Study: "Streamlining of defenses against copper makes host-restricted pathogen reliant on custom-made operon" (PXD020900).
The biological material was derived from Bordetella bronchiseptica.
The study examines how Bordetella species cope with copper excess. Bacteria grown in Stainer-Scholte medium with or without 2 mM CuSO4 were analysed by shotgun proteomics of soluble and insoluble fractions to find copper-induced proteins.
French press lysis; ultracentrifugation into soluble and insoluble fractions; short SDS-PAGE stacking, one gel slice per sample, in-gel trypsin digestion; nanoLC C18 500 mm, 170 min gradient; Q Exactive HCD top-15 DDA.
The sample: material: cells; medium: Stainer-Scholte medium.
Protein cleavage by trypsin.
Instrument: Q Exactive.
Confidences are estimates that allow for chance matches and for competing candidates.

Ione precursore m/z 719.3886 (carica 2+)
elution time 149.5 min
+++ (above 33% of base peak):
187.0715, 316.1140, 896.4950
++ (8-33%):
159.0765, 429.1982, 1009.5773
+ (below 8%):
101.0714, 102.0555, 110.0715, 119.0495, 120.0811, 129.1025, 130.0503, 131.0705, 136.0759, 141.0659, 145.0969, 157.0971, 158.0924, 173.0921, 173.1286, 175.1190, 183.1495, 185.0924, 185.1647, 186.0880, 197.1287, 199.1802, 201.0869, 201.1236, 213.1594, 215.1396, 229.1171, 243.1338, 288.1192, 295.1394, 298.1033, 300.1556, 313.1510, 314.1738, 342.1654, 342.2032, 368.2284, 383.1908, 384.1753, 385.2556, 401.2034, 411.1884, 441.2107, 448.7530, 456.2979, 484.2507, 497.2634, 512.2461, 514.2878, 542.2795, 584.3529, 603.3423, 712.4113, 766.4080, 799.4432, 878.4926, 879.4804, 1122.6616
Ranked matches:
- DAELIPSQGAAPIR (0.99)
Elemental formula: C62H104N18O21 | Calculated mass: 1436.7623 Da | Precursor error: +0.2 ppm | Explained intensity: 86% | Backbone bonds with an ion: 10 of 13 | Source protein: DNA gyrase subunit B (gyrB, A0ABR4RHH0) | Protein positions: 576-589 | Taxon: Bordetella bronchiseptica | Measured neutral mass: 1436.763 Da | Stretches of unproven order: D1-A2, G9-A10, P12-I13
Annotation:
- imm(Q), 101.0714
- imm(E), 102.0555
- internal-PS-CO, 157.0971
- y1-NH3, 158.0924
- a2, 159.0765
- internal-AE-CO, 173.0921
- y1, 175.1190
- internal-PS, 185.0924
- internal-QG, 186.0880
- b2, 187.0715
- internal-AE, 201.0869
- internal-EL-CO, 215.1396
- internal-EL, 243.1338
- a3, 288.1192
- internal-PSQ-H2O, 295.1394
- b3-H2O, 298.1033
- internal-PSQ, 313.1510
- internal-AEL, 314.1738
- b3, 316.1140
- y3-NH3, 368.2284
- y3, 385.2556
- a4, 401.2034
- b4-H2O, 411.1884
- b4, 429.1982
- internal-PSQGA, 441.2107
- y9++, 448.7530
- y4, 456.2979
- internal-PSQGAA, 512.2461
- a5, 514.2878
- b5, 542.2795
- y6, 584.3529
- y7, 712.4113
- y8, 799.4432
- y9-H2O, 878.4926
- y9, 896.4950
- y10, 1009.5773
- y11, 1122.6616